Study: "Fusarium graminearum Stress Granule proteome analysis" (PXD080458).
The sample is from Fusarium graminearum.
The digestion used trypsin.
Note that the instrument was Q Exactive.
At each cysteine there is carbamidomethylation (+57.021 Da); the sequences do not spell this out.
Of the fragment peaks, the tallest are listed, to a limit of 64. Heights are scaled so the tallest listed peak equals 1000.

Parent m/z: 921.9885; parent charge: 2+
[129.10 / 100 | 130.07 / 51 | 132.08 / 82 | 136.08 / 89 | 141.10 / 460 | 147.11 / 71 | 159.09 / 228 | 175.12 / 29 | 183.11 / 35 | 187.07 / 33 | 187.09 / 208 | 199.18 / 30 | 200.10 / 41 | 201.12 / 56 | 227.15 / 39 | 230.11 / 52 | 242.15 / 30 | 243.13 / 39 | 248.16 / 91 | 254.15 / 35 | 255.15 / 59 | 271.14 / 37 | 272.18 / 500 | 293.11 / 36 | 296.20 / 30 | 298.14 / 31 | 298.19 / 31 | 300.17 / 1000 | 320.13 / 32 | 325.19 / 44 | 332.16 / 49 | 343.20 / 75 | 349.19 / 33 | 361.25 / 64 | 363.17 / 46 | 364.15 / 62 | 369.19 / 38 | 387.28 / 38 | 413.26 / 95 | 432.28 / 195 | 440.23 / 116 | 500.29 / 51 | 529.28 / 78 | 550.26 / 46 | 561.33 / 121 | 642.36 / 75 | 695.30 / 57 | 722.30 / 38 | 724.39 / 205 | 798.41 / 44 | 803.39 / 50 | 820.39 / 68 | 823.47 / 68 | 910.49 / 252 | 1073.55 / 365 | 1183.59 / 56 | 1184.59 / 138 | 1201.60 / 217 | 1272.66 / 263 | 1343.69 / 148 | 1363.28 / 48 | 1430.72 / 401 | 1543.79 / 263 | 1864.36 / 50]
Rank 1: LWLSAAQYSVYEALTK
Reliability: very strong, 99%
Molecular formula: C87H131N19O25
Monoisotopic mass: 1841.9564 Da
Precursor mass error: +3.3 ppm
Intensity explained: 72%
Bonds covered: 13 of 15
Neutral mass: 1841.962 Da
Residues whose order the peaks leave open: L1-W2, S9-V10
Annotated peaks:
y1-H2O	129.10
imm. Y	136.08
y1	147.11
imm. W	159.09
int LS-H2O	183.11
int AQ	200.10
int LS	201.12
int SAA	230.11
y2	248.16
int AAQ	271.14
a2	272.18
int YE	293.11
b2	300.17
int LSAA	343.20
y3	361.25
int AQY	363.17
int YEA	364.15
b3	413.26
y4	432.28
b4	500.29
y5	561.33
b6	642.36
y6	724.39
y8	910.49
y9	1073.55
y10-H2O	1183.59
y10-NH3	1184.59
y10	1201.60
y11	1272.66
y12	1343.69
y13	1430.72
y14	1543.79